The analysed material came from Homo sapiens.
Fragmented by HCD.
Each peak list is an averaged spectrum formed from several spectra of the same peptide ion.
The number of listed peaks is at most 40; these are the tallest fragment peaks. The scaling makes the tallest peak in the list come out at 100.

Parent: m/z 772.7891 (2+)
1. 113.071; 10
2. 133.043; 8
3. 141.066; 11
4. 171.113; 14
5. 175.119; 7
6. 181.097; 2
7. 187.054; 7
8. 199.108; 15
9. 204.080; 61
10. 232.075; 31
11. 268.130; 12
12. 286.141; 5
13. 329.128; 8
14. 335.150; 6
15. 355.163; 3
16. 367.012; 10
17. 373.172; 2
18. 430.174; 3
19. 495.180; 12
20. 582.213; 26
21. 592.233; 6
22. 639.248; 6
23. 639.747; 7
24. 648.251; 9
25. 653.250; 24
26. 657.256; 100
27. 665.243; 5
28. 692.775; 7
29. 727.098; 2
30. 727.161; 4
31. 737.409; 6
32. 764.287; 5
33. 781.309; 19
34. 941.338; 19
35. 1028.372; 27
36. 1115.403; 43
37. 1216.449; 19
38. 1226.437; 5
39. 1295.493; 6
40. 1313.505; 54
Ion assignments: 175.12 (y1), 335.15 (y2), 495.18 (y3), 582.21 (y4), 653.25 (y5), 781.31 (y6), 941.34 (y7), 1028.37 (y8), 1115.40 (y9), 1216.45 (y10), 1313.51 (y11), 657.26 (y11 2+), 692.78 (y12 2+), 232.08 (b2), 329.13 (b3), 430.17 (b4), 1295.49 (y11-H2O), 648.25 (y11-H2O 2+), 133.04 (a1), 204.08 (a2), 171.11 (int(PT-CO)), 181.10 (int(PT-H2O)), 199.11 (int(PT)), 268.13 (int(PTS-H2O)), 286.14 (int(PTS)), 373.17 (int(PTSS))
Best hit: C(+57.02)APTSSC(+57.02)QASC(+57.02)C(+57.02)R (99%)
Mods: carbamidomethylation on C1, carbamidomethylation on C7, carbamidomethylation on C11 and carbamidomethylation on C12
Calculated mass: 1543.5636 Da
Bond coverage: 12 of 12